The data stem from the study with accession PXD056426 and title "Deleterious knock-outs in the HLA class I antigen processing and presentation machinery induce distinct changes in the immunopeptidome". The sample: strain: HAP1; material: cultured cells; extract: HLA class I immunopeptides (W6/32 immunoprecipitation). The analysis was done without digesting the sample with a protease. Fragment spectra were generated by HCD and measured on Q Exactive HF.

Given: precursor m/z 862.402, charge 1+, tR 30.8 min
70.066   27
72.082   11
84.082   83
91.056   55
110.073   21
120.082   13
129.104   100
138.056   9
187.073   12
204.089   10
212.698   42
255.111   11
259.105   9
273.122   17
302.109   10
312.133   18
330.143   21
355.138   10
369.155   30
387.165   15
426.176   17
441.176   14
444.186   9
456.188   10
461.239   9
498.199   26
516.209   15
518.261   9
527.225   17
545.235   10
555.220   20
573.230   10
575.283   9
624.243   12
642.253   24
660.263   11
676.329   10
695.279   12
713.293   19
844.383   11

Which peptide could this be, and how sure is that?
GETGGGGGSAL
Probability: 0.99
Next best: none in contention

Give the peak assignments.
[(461.239, "y(6)"), (518.261, "y(7)"), (575.283, "y(8)"), (676.329, "y(9)"), (187.073, "b(2)"), (516.209, "b(7)"), (573.230, "b(8)"), (660.263, "b(9)"), (441.176, "b(6)-H2O"), (498.199, "b(7)-H2O"), (555.220, "b(8)-H2O"), (642.253, "b(9)-H2O"), (713.293, "b(10)-H2O"), (545.235, "a(8)"), (844.383, "precursor-H2O"), (259.105, "internal GGGS"), (273.122, "internal TGGG")]